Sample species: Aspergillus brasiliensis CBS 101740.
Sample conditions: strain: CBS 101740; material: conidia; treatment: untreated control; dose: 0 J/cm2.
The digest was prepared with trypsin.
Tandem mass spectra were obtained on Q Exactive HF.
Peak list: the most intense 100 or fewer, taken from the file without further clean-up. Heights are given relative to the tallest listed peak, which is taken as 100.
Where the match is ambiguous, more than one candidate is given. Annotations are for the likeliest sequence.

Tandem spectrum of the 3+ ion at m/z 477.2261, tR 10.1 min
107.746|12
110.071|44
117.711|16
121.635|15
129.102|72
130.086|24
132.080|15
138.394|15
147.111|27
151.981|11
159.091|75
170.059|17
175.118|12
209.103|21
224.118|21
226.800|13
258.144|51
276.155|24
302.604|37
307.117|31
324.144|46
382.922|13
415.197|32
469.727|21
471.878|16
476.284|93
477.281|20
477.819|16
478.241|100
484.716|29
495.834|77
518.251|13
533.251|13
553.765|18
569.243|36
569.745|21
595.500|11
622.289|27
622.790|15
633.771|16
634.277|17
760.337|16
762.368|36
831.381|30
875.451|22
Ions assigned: {"147.11": "y1+", "276.16": "y2+", "762.37": "y6+", "875.45": "y7+", "518.25": "y8++", "553.77": "y9++", "622.29": "y10++", "415.20": "y10+++", "324.14": "b2+", "129.10": "y1-H2O+", "130.09": "y1-NH3+", "258.14": "y2-H2O+", "569.24": "b9-NH3++", "633.77": "b10-NH3++", "209.10": "int(HA)", "110.07": "imm(H)", "159.09": "imm(W)", "569.75": "b9-NH3++ 13C", "622.79": "y10++ 13C", "634.28": "b10-NH3++ 13C"}
Matches:
1) WHAC[Carbamidomethyl]ISQRDEK - 99%
Modifications: carbamidomethylation on C4; Intensity explained: 49%; Backbone bonds with an ion: 7 of 10; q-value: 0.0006; Protein: linoleate 8R-lipoxygenase (ASPBRDRAFT_127895, A0A1L9UH05); Taxon: Aspergillus brasiliensis; Residues the ladder does not order: S6-D9